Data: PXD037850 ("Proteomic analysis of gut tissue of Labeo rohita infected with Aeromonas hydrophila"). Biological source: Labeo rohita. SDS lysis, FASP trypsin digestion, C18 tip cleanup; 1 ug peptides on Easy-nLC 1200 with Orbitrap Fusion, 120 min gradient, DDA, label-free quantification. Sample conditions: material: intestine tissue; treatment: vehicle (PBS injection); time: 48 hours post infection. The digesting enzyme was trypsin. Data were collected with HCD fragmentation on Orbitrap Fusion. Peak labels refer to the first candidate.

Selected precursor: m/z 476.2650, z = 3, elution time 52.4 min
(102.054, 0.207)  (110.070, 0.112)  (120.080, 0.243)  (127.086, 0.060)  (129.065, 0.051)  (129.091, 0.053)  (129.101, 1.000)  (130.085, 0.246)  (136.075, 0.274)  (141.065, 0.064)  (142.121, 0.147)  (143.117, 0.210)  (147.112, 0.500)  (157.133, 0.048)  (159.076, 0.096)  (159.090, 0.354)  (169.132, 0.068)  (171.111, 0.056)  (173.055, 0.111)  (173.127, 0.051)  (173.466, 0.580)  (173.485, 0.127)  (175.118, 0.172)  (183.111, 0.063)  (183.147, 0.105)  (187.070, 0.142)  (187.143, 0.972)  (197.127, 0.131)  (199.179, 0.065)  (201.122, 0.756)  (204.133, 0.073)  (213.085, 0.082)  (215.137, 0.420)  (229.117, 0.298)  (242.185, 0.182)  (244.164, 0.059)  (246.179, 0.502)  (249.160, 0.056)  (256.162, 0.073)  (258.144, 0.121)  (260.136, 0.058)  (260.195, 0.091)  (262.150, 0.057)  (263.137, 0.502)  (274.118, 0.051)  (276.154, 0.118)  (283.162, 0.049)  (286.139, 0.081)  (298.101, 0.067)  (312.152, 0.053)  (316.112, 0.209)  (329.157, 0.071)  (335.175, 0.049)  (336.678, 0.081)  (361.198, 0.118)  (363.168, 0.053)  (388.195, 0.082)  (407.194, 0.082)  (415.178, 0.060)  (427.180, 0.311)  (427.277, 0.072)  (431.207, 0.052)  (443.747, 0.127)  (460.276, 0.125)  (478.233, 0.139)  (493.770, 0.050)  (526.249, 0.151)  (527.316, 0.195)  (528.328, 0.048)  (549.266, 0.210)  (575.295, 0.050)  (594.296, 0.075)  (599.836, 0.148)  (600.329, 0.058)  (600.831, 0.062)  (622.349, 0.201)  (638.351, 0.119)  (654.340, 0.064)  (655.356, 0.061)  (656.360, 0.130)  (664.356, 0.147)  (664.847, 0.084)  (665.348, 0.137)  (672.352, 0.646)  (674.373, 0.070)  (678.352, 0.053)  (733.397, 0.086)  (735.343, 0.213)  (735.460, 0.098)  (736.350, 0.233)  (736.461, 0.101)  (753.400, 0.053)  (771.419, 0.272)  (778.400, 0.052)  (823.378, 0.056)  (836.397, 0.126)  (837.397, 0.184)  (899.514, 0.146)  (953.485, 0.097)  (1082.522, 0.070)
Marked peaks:
129.101  y1-H2O
201.122  a2
672.352  y6
246.179  y2
147.112  y1
427.180  internal PDVD
229.117  b2
771.419  y7
130.085  y1-NH3
316.112  internal EGE
102.054  immonium E
526.249  internal PDVDV
599.836  y11++
664.356  y12++
899.514  y8
656.360  b6
460.276  y4
258.144  a3
638.351  b6-H2O
336.678  y6++
286.139  b3
298.101  internal EGE-H2O
654.340  y6-H2O
655.356  y12-H2O++
415.178  b4
753.400  y7-H2O
312.152  internal VPD
575.295  y5
Leading candidate: VEGEIKVPDVDVK
Probability: 0.99
Molecular formula: C63H107N15O22; Precursor mass error: +1.2 ppm; Matched intensity: 41%; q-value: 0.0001; Taxon: Labeo rohita